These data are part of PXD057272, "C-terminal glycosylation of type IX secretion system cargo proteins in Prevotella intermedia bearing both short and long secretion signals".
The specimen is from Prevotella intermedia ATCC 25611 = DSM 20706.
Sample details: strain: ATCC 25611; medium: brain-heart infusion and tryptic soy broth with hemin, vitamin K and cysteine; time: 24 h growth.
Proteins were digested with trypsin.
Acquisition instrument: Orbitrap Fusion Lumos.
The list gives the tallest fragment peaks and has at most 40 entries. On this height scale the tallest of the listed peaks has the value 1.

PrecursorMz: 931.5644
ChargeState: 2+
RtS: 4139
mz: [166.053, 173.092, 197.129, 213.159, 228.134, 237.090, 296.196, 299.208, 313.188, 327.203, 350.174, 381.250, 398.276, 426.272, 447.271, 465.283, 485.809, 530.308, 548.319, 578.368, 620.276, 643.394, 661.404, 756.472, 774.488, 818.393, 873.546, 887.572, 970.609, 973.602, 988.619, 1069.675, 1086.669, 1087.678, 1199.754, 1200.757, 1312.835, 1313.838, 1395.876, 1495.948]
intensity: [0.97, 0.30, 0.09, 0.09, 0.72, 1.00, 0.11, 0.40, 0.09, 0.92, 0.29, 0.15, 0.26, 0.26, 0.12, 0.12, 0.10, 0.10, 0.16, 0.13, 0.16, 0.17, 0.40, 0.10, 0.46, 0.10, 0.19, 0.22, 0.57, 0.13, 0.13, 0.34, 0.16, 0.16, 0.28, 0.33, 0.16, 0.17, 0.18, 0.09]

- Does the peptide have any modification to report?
  Yes. What should be reported: oxidation on M18.

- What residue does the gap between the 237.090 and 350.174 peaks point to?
  The match is leucine or isoleucine (L/I): gap 113.084, residue mass 113.084.

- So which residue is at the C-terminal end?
  M = methionine.

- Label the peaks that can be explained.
  166.05 [y1 +M[+15.9949]]; 237.09 [y2 +A]; 350.17 [y3 +L]; 228.13 [b3 +GGI]; 327.20 [b4 +V]; 426.27 [b5 +V]; 1086.67 [b11]; 1199.75 [b12 +L]; 1312.84 [b13 +L]; 173.09 [y2-CH4SO]; 661.40 [y12-H2O^2+]; 1395.88 [b14-H2O]; 299.21 [a4]; 398.28 [a5]; 197.13 [internal VP]; 213.16 [internal IV]; 296.20 [internal VVP]; 447.27 [internal PVIH]; 465.28 [internal IHTL]; 548.32 [internal PVIHT]; 1087.68 [b11 isotope]; 1200.76 [b12 isotope]; 1313.84 [b13 isotope]

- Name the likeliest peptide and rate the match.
  GGIVVPVIHTLLLTVLAM[+15.9949] (confidence 99%)

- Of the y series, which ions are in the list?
  y1, y2 and y3.

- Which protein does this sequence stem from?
  MotA/TolQ/ExbB proton channel family protein (CLI71_07610, A0A0H5B5E1), residues 67 to 84 (not unique: other genes encoding it, 1).

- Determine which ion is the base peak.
  Ion: y2. m/z: 237.090. Corresponds to the last 2 residues (AM), charge 1+.

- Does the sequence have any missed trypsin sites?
  Zero.